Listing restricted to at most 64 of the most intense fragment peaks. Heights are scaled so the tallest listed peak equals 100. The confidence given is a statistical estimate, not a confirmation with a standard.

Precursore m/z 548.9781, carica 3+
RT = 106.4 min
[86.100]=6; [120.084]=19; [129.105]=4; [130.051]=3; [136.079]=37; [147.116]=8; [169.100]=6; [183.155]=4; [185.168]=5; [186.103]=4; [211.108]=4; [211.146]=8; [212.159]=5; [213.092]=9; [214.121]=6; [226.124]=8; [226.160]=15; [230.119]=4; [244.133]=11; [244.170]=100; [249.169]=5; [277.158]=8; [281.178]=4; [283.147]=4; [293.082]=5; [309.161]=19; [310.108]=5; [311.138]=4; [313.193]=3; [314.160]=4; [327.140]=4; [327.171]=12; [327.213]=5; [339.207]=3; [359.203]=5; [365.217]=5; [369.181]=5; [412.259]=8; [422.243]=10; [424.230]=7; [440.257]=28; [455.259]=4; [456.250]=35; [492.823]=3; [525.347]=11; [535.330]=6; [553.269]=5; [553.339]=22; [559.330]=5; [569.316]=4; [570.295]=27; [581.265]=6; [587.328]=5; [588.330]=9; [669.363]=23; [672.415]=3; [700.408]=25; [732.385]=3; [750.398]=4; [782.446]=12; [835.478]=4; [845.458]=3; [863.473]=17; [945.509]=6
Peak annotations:
- y1 +K, 147.12
- y2 +P, 244.17
- y3 +D, 359.20
- y4 +P, 456.25
- y5 +N, 570.30
- y6 +V, 669.36
- y7 +L, 782.45
- y8 +Y, 945.51
- b2 +IP, 211.15
- b4 +AG, 339.21
- b5 +T, 440.26
- b6 +I, 553.34
- b7 +F, 700.41
- b8 +Y, 863.47
- y1-H2O, 129.11
- y2-H2O, 226.16
- y5-NH3, 553.27
- b5-H2O, 422.24
- b6-H2O, 535.33
- b8-H2O, 845.46
- a2, 183.16
- a5, 412.26
- a6, 525.35
- a7, 672.42
- a8, 835.48
- int PA, 169.10
- int PD, 213.09
- int VN, 214.12
- int PAG, 226.12
- int AGT, 230.12
- int YL, 277.16
- int FY-CO, 283.15
- int FY, 311.14
- int PAGT, 327.17
- int IFY, 424.23
- int PAGTIF, 587.33
- L/I immonium, 86.10
- F immonium, 120.08
- Y immonium, 136.08
Interpretation: IPAGTIFYLVNPDPK
Estimated probability: 0.99
Modifications: none
Monoisotopic mass: 1643.8923 Da
Precursor mass error: +12.3 ppm
Intensity explained: 80%
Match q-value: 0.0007

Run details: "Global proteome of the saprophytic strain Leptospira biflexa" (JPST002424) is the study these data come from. Sample details: organism: Leptospira biflexa; strain: serovar Patoc strain Patoc 1 (Paris); fraction: gel section 11. Digestion was done with trypsin. Instrument = Q Exactive.